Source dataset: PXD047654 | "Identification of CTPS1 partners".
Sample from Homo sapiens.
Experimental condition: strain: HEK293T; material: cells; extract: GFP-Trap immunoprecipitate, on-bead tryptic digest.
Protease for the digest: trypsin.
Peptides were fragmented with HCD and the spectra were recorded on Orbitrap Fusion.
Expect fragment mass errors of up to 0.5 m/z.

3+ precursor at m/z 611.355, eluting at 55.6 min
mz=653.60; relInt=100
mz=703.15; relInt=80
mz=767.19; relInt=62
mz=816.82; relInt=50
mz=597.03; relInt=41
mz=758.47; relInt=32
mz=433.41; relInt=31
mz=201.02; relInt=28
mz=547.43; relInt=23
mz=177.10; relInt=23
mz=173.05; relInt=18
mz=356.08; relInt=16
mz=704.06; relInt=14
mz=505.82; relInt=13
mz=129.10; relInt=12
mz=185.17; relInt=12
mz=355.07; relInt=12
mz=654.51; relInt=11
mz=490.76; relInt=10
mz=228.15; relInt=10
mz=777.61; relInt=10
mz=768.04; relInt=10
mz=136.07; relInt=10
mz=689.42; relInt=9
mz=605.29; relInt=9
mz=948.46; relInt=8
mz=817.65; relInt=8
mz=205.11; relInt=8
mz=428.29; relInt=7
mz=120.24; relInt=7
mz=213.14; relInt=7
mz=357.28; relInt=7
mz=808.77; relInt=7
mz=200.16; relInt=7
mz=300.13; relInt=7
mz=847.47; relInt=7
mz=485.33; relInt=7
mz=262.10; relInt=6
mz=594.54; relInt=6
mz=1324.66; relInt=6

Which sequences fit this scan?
{"AEVQVLVLDGRGHLLGR": 0.99}

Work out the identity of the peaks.
173.05 a2 or y3^2+ | 201.02 b2 | 300.13 b3 | 428.29 b4 | 433.41 y8^2+ | 490.76 y9^2+ | 505.82 y14-H2O^3+ | 547.43 y10^2+ | 597.03 y11^2+ | 605.29 p-H2O^3+ | 653.60 y12^2+ | 703.15 y13^2+ | 767.19 y14^2+ | 816.82 y15^2+

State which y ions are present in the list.
y8, y9, y10, y11, y12, y13, y14 and y15.

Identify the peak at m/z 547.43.
The m/z 547.43 peak is y10^2+, meaning the last 10 residues (LDGRGHLLGR), charge 2+.